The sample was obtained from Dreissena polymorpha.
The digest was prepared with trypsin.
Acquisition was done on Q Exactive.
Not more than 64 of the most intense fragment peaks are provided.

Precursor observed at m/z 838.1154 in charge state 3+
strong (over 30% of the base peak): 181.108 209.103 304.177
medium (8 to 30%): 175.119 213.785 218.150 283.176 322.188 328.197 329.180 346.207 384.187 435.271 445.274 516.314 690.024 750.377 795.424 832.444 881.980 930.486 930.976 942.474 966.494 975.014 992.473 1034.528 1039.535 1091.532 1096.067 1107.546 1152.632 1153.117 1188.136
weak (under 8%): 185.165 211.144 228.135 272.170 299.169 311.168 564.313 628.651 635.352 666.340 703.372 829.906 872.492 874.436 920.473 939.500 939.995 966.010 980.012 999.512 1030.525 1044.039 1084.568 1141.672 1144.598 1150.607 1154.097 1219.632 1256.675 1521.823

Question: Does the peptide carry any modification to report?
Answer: Nope.

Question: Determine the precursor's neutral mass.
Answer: The calculation (m/z − 1.00728) × 3 returns 2511.324 Da.

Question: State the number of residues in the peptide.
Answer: 23 residues in total.

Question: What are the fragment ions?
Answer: 218.150 is y2 +AK | 346.207 is y3 +Q | 445.274 is y4 +V | 516.314 is y5 +A | 872.492 is y8 +ENI | 1141.672 is y10 +RI | 1256.675 is y11 +D | 1521.823 is y13 +HQ | 832.444 is y15^2 +AA | 881.980 is y16^2 +V | 939.500 is y17^2 +D | 975.014 is y18^2 +A | 1039.535 is y19^2 +E | 1096.067 is y20^2 +L | 1152.632 is y21^2 +L | 1188.136 is y22^2 +A | 209.103 is b2 +HA | 322.188 is b3 +L | 435.271 is b4 +L | 564.313 is b5 +E | 635.352 is b6 +A | 750.377 is b7 +D | 920.473 is b9 +VA | 942.474 is b17^2 | 1034.528 is b19^2 +IA | 328.197 is y3-H2O | 329.180 is y3-NH3 | 930.486 is y17-H2O^2 | 930.976 is y17-NH3^2 | 966.010 is y18-H2O^2 | 966.494 is y18-NH3^2 | 1030.525 is y19-H2O^2 | 304.177 is b3-H2O | 181.108 is a2 | 228.135 is int NI | 299.169 is int NIA | 939.995 is y17^2 isotope

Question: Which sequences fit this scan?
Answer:
1. HALLEADVAAHQDRIENIAVQAK	0.99

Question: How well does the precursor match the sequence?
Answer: Theoretical m/z 838.1137; mass error +2.0 ppm.